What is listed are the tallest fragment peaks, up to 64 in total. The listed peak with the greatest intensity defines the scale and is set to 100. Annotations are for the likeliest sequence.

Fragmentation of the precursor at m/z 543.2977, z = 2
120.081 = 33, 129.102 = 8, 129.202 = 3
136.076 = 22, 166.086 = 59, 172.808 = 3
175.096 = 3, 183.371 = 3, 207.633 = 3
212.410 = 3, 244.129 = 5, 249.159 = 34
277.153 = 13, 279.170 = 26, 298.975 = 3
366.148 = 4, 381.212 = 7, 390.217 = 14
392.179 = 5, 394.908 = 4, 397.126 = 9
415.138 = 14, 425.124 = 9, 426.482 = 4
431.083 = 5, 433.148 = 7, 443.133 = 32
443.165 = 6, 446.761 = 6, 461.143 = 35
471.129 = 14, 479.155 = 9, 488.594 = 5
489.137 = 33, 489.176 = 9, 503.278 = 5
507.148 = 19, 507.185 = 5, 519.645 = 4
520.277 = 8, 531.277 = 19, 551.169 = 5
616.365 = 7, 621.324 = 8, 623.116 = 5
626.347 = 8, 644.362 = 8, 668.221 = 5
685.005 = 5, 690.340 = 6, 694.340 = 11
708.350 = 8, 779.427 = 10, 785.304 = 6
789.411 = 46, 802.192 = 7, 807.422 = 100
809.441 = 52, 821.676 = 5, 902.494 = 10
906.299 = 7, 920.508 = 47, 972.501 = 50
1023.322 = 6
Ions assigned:
166.09 → y1
279.17 → y2
809.44 → y7
972.50 → y8
277.15 → b2
392.18 → b3
520.28 → b4
621.32 → b5
708.35 → b6
807.42 → b7
920.51 → b8
690.34 → b6-H2O
789.41 → b7-H2O
902.49 → b8-H2O
249.16 → a2
779.43 → a7
244.13 → int DK
120.08 → immonium F
136.08 → immonium Y
Proposed sequence: IYDKTSVLF (confident)
Modifications: none
Elemental formula: C52H80N10O15
Calculated mass: 1084.5805 Da
Bonds covered: 8 of 8
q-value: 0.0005
Taxon: Homo sapiens
Precursor neutral mass: 1084.581 Da
Stretches of unproven order: none

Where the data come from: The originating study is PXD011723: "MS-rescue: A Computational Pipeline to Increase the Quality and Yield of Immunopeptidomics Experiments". In terms of species, the sample is from Homo sapiens. Sample preparation did not include digestion with a protease. Instrument of acquisition: Orbitrap Fusion Lumos.